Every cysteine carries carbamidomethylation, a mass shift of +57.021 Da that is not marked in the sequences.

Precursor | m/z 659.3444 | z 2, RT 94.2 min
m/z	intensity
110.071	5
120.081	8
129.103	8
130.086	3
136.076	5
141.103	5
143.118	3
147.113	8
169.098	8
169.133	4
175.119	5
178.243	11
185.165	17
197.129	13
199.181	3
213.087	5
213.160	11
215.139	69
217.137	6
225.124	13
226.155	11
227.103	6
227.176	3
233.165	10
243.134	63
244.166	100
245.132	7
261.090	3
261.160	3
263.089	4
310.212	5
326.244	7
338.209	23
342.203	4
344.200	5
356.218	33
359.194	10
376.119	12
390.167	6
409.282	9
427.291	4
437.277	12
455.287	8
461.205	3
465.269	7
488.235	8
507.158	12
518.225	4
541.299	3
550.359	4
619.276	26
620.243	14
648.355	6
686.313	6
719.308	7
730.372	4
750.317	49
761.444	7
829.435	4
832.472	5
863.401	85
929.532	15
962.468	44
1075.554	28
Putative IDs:
1. ELLVLMMEDPK [very strong, 99%]
PTMs: none; Calculated mass: 1316.6720 Da; Precursor error: +1.7 ppm; Explained intensity: 78%; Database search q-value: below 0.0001; Protein match: Phosphate-specific transport system accessory protein PhoU (Moth_0115, Q2RM85); Position in protein: 182-192; Protein's organism: Moorella thermoacetica; Precursor neutral mass: 1316.674 Da; Order taken from the database: E1-L2
Interpreted peaks: 129.103 (y1-H2O), 130.086 (y1-NH3), 147.113 (y1), 185.165 (LV-CO internal), 199.181 (LL-CO internal), 213.087 (DP internal), 213.160 (LV internal), 215.139 (a2), 217.137 (LM-CO internal), 225.124 (b2-H2O), 226.155 (y2-H2O), 227.176 (LL internal), 243.134 (b2), 244.166 (y2), 245.132 (LM internal), 261.090 (ME internal), 263.089 (MM internal), 326.244 (LLV internal), 338.209 (b3-H2O), 344.200 (VLM internal), 356.218 (b3), 359.194 (y3), 376.119 (MED internal), 427.291 (a4), 437.277 (b4-H2O), 455.287 (b4), 488.235 (y4), 507.158 (MMED internal), 550.359 (b5-H2O), 619.276 (y5), 750.317 (y6), 863.401 (y7), 962.468 (y8), 1075.554 (y9)

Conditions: Origin (species): Moorella thermoacetica ATCC 39073. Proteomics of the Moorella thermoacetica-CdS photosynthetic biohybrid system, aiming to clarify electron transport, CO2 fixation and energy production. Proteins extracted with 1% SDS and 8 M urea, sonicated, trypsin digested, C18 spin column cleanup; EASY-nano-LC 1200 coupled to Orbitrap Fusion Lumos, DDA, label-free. Conditions of this sample: strain: ATCC 39073. The enzyme used for digestion was trypsin. Mass spectrometer: Orbitrap Fusion Lumos. Fragmentation method: HCD.